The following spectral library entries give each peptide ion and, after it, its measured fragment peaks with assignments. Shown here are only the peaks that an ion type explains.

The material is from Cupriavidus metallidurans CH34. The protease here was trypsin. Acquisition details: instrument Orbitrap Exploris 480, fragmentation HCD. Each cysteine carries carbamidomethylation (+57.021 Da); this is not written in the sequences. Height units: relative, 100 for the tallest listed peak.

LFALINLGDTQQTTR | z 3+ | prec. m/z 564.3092
261.158; 100% "b2" / 332.198; 94% "b3" / 175.119; 89% "y1" / 906.427; 87% "y8" / 233.165; 85% "a2"
505.273; 60% "y4" / 734.375; 45% "y6" / 377.216; 34% "y3" / 849.405; 32% "y7" / 445.280; 31% "b4"
888.420; 26% "y8-H2O" / 633.329; 24% "y5" / 616.303; 20% "y5-NH3" / 1019.526; 18% "y9"
ID confidence: confident, 99%

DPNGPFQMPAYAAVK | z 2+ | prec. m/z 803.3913
719.407; 100% "y7" / 850.452; 54% "y8" / 185.092; 36% "a2" / 213.086; 26% "b2" / 1279.655; 25% "y12"
573.305; 23% "internal PAYAAV" / 246.182; 22% "y2" / 373.189; 22% "internal PFQ" / 384.149; 21% "b4" / 978.509; 18% "y9"
961.486; 18% "y9-NH3" / 388.256; 18% "y4" / 1125.578; 17% "y10" / 212.103; 17% "internal PN" / 317.219; 16% "y3"
887.378; 15% "b8" / 217.134; 14% "internal PF-CO" / 551.320; 14% "y5" / 403.198; 14% "internal PAYA" / 155.082; 12% "internal GP"
245.129; 11% "internal PF" / 310.104; 11% "b3-NH3" / 169.098; 10% "internal PA" / 332.161; 9% "internal PAY" / 327.130; 9% "b3"
1393.695; 9% "y13" / 235.108; 9% "internal AY" / 870.354; 8% "b8-NH3" / 367.126; 8% "b4-NH3" / 269.125; 8% "internal PNG"
309.120; 8% "b3-H2O" / 739.302; 8% "b7-NH3" / 504.232; 8% "internal PFQM" / 756.333; 7% "b7"
ID confidence: confident, 99%